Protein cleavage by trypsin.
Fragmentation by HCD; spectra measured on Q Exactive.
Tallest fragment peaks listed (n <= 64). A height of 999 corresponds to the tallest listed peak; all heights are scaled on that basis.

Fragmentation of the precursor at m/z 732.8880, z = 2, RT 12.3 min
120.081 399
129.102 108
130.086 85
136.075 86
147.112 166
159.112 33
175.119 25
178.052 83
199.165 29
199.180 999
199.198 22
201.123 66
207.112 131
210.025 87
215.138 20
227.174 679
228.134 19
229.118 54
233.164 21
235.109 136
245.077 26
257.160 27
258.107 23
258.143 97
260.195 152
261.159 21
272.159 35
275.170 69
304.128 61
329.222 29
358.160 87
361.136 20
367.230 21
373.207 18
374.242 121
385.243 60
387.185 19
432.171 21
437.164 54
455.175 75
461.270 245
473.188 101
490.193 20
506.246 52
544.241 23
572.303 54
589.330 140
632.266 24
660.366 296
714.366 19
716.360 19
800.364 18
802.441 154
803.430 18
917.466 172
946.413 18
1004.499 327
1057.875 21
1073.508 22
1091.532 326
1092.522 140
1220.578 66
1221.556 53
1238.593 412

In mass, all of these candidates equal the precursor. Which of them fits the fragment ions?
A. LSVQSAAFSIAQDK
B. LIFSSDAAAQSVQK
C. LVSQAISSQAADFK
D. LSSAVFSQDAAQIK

Candidate B. The b and y ions that match come to 2 for A, 12 for B, 1 for C and 3 for D.

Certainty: confident, 99%
Labelled peaks:
- 199.180: a2
- 227.174: b2
- 1238.593: y12
- 120.081: immonium F
- 1004.499: b10
- 1091.532: b11
- 660.366: y6
- 461.270: b4
- 917.466: y9
- 147.112: y1
- 802.441: y8
- 589.330: y5
- 235.109: internal FS
- 207.112: internal FS-CO
- 374.242: b3
- 129.102: y1-H2O
- 258.143: y2-NH3
- 130.086: y1-NH3
- 275.170: y2
- 1220.578: y12-H2O
- 572.303: y5-NH3
- 437.164: internal FSSD
- 257.160: y2-H2O
- 258.107: internal DAA
- 261.159: internal IF
- 233.164: internal IF-CO
- 361.136: internal SSDA
- 716.360: b7-H2O
- 228.134: internal VQ